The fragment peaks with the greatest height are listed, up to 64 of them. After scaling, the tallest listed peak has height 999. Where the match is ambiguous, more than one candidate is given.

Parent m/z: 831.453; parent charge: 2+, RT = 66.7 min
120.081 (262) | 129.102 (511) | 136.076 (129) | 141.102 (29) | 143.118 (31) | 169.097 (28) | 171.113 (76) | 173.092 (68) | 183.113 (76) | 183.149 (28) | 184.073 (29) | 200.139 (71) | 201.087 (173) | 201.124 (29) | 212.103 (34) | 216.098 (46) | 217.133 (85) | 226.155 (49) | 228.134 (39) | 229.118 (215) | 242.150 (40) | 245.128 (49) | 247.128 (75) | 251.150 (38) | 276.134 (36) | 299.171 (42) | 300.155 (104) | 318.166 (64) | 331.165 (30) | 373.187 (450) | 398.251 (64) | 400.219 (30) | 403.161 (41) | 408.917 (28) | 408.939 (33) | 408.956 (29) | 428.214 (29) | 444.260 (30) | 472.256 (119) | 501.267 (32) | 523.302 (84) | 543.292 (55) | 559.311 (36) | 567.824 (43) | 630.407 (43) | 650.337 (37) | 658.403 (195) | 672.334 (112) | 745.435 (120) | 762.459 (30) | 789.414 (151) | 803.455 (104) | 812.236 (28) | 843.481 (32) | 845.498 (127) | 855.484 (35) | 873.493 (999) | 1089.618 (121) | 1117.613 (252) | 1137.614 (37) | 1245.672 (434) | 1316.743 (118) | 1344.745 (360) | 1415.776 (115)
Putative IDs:
1) IQRFLSQPFQVAEV [99%]
PTMs: none | Bond coverage: 9 of 13 | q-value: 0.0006 | Protein: ATP synthase F(1) complex subunit beta, mitochondrial (ATP5F1B, P06576) | Precursor neutral mass: 1660.891 Da | Stretches of unproven order: I1-Q2, F4-L5, P8-F9, E13-V14
Assigned peaks: 247.13 y2, 318.17 y3, 789.41 y7, 242.15 b2, 398.25 b3, 658.40 b5, 745.44 b6, 873.49 b7, 1117.61 b9, 559.31 b9++, 1245.67 b10, 1344.75 b11, 1415.78 b12, 229.12 y2-H2O, 300.16 y3-H2O, 855.48 b7-H2O, 630.41 a5, 845.50 a7, 1089.62 a9, 1316.74 a11, 143.12 internal VA-CO, 171.11 internal VA, 173.09 internal AE-CO, 183.11 internal LS-H2O, 200.14 internal QV-CO, 201.09 internal AE, 201.12 internal LS, 216.10 internal SQ, 217.13 internal PF-CO, 228.13 internal QV, 245.13 internal PF, 276.13 internal FQ, 299.17 internal QVA, 373.19 internal QPF, 428.21 internal QVAE, 472.26 internal PFQV, 543.29 internal PFQVA, 672.33 internal PFQVAE, 120.08 immonium F

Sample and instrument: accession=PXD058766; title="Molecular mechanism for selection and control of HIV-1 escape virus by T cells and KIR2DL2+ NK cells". Organisms in this study: Homo sapiens and Human immunodeficiency virus 1. Conditions of this sample: strain: CD4.221-C*12:02; material: B lymphoblastoid cells; treatment: HIV-1 NL4-3 PolV472A infection; genotype: virus Pol V472A mutant; time: 3 days post infection; extract: HLA class I peptides (W6/32 immunoprecipitation); fraction: even fraction pool. Digestion: none; peptides measured without protease treatment. Acquisition was done on Q Exactive HF.